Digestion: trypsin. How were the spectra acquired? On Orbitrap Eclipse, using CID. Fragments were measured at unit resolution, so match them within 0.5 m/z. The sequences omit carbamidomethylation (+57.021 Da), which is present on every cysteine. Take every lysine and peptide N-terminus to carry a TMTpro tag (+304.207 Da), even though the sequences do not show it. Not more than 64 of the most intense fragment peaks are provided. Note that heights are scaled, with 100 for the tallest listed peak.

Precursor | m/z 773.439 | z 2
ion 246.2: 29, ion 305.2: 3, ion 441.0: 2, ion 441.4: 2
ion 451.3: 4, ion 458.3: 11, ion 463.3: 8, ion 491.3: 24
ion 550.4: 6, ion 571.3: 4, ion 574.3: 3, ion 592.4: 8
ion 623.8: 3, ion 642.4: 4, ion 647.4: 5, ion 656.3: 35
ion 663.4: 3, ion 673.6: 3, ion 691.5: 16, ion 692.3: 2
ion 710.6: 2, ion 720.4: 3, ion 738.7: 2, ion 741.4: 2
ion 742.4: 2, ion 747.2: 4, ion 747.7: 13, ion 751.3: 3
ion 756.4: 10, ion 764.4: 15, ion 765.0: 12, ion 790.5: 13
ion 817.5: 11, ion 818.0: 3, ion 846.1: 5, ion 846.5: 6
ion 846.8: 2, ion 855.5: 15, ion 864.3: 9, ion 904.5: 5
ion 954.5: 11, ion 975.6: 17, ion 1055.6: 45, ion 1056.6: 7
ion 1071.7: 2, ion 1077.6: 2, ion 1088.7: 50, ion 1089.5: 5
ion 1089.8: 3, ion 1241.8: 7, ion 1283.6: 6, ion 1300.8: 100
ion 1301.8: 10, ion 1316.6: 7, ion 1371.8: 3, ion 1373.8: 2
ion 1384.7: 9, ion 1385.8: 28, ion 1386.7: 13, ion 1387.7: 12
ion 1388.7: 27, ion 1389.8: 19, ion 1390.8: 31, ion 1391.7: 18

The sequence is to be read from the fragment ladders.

With m/z 773.439 and charge 2+, the precursor has a neutral mass of 1544.863 Da.

Series: y; read from: C-terminus; start: water plus a proton (19.018):
y2 246.2: +227.2 = possibly A + R, or L/I + N, or Q + V
y4 458.3: +212.1 = possibly D + P, or L/I + V
y5 571.3: +113.0 = L/I
y6 642.4: +71.1 = A
y7 756.4: +114.0 = N
y8 855.5: +99.1 = V
y9 954.5: +99.0 = V
y10 1055.6: +101.1 = T
From the final y ion to the full peptide (MH+): 490.3 = W with the terminal +304.21

Beginning at a proton (1.007), read the b ions from the N-terminus:
b1 491.3: +490.3 = W with the terminal +304.21
b2 592.4: +101.1 = T
b3 691.5: +99.1 = V
b4 790.5: +99.0 = V
b5 904.5: +114.0 = N
b6 975.6: +71.1 = A
b7 1088.7: +113.1 = L/I
b9 1300.8: +212.1 = possibly D + P, or L/I + V
b10 1371.8: +71.0 = A
Subtracting water and the last b ion from MH+: 156.1 = R

Sequence with mass gaps: WTVVNAL<gap 212.1>AR. L stands for leucine or isoleucine, which have the same mass.

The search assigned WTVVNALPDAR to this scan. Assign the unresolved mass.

212.1: PD, 212.080 by calculation
Whole peptide: calculated 1544.864 Da, measured 1544.863.

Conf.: firm
Fragment assignments:
246.2: y2
458.3: y4
463.3: a1
491.3: b1
571.3: y5
574.3: b2-H2O
592.4: b2
642.4: y6
663.4: a3
673.6: b3-H2O
691.5: b3
692.3: b3 M+1
756.4: y7
764.4: prec-H2O++
790.5: b4
855.5: y8
904.5: b5
954.5: y9
975.6: b6
1055.6: y10
1056.6: y10 M+1
1071.7: b7-NH3
1088.7: b7
1089.5: b7 M+1
1283.6: b9-NH3
1300.8: b9
1301.8: b9 M+1
1371.8: b10